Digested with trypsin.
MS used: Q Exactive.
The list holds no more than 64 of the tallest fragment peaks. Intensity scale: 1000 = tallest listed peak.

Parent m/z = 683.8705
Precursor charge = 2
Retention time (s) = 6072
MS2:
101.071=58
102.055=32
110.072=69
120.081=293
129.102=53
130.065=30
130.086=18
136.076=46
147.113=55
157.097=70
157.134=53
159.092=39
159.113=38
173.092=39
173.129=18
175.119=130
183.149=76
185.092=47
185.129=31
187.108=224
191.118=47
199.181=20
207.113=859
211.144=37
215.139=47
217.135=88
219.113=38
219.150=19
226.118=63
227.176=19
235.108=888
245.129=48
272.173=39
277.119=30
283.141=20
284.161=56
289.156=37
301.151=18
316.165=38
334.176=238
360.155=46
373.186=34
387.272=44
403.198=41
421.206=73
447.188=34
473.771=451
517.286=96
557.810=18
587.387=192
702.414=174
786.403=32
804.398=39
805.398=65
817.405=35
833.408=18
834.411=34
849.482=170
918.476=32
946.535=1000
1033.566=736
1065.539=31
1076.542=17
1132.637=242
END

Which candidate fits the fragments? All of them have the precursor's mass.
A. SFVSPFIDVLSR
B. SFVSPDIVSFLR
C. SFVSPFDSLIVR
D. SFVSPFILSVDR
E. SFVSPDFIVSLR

Candidate C, SFVSPFDSLIVR.

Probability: 99%
Marked peaks: y8 946.535, b2 235.108, a2 207.113, y9 1033.566, y8^2+ 473.771, F immonium 120.081, y10 1132.637, b3 334.176, internal VS 187.108, y5 587.387, y6 702.414, y7 849.482, y1 175.119, y9^2+ 517.286, internal PF-CO 217.135, b4 421.206, internal SP-CO 157.097, internal VSP 284.161, internal PF 245.129, internal SP 185.092, internal PFD 360.155, y3 387.272, b4-H2O 403.198, b3-H2O 316.165, internal VS-CO 159.113, internal SPFD 447.188, internal LI-CO 199.181, internal LI 227.176, y10-H2O^2+ 557.810